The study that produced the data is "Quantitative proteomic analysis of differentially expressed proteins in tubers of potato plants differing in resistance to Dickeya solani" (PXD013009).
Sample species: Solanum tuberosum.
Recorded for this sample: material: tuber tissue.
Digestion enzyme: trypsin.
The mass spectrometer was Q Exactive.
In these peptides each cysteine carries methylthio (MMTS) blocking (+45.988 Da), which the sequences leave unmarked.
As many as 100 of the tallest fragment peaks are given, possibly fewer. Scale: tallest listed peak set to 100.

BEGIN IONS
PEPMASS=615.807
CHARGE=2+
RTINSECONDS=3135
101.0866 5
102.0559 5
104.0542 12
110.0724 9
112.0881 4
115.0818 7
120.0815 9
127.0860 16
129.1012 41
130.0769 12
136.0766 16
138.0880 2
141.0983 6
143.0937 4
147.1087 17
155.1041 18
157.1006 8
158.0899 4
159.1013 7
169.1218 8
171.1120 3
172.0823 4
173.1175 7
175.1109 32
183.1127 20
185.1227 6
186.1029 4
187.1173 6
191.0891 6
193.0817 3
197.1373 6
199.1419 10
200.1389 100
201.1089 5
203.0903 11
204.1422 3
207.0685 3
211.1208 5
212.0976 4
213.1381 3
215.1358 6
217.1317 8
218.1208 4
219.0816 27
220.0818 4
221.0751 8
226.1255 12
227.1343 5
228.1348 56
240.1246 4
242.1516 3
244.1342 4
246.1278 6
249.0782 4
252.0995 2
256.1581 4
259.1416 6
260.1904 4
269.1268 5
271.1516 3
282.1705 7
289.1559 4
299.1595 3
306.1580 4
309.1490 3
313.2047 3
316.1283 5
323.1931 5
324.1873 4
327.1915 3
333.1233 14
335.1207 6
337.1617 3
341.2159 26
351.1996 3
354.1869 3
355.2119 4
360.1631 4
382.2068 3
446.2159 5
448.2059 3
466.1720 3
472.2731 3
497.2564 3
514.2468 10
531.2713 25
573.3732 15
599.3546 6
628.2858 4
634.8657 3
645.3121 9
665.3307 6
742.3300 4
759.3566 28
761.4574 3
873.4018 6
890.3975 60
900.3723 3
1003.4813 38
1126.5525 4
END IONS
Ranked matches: {"NLIMNNPQMR": "99%"}
Calculated mass: 1229.6009 Da | Share of listed intensity explained: 40% | Bond coverage: 6 of 9 | Observed mass: 1229.599 Da
What each peak is: {"306.1580": "y2", "531.2713": "y4", "645.3121": "y5", "759.3566": "y6", "890.3975": "y7", "1003.4813": "y8", "228.1348": "b2", "341.2159": "b3", "158.0899": "y1-17", "514.2468": "y4-17", "628.2858": "y5-17", "742.3300": "y6-17", "324.1873": "b3-17", "200.1389": "a2", "104.0542": "imm. M", "112.0881": "imm. R-17"}